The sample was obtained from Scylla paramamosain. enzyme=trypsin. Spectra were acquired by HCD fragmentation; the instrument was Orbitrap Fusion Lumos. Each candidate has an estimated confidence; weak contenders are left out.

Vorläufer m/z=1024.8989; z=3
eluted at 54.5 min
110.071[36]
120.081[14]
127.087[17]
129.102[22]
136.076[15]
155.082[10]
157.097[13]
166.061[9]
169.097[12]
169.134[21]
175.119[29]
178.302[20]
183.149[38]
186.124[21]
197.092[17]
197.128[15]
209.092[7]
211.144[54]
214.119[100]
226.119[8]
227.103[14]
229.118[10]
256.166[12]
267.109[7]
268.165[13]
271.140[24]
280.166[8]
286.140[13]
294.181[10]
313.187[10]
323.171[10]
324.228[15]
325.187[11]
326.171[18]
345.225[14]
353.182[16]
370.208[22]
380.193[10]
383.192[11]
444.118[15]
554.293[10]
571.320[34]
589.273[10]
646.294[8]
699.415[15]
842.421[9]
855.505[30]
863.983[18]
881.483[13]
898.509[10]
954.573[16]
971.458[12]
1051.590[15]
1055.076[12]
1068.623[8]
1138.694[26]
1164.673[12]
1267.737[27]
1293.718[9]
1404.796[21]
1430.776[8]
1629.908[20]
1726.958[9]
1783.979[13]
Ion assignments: none
Top candidate: no confident match